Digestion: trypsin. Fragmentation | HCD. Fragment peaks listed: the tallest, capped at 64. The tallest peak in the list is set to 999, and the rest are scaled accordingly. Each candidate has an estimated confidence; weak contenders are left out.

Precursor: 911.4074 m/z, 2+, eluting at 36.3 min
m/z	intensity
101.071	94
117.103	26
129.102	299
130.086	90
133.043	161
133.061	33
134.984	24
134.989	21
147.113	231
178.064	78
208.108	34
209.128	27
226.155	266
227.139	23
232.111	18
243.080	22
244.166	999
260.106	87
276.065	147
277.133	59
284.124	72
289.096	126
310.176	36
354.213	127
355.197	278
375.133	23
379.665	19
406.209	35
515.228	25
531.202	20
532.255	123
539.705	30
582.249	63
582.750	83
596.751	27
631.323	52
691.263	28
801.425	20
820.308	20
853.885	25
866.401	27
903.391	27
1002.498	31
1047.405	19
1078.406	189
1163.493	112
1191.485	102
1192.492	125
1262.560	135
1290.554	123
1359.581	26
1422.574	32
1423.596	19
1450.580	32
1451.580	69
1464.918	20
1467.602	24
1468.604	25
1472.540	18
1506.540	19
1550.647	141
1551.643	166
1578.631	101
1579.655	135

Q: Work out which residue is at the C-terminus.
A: K, that is, lysine.

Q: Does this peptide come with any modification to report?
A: Yes. The peptide carries the following: carbamidomethylation on C2, carbamidomethylation on C4 and carbamidomethylation on C13.

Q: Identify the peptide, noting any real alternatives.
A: DC[Carbamidomethyl]VC[Carbamidomethyl]REGGSGIVC[Carbamidomethyl]QPK
P(correct): 0.99
Runners-up: n/a

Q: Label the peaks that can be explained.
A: {"147.11": "y1", "244.17": "y2", "532.26": "y4", "631.32": "y5", "801.43": "y7", "1002.50": "y10", "853.89": "y15++", "276.07": "b2", "375.13": "b3", "691.26": "b5", "820.31": "b6", "1078.41": "b10", "539.71": "b10++", "1191.49": "b11", "1290.55": "b12", "1450.58": "b13", "1578.63": "b14", "129.10": "y1-H2O", "130.09": "y1-NH3", "226.16": "y2-H2O", "227.14": "y2-NH3", "354.21": "y3-H2O", "355.20": "y3-NH3", "515.23": "y4-NH3", "1163.49": "a11", "1262.56": "a12", "1550.65": "a14", "232.11": "internal-C[Carbamidomethyl]V-CO", "260.11": "internal-C[Carbamidomethyl]V", "289.10": "internal-C[Carbamidomethyl]Q", "101.07": "Imm-Q", "133.04": "Imm-C(cam)", "1192.49": "b11 isotope", "1551.64": "a14 isotope"}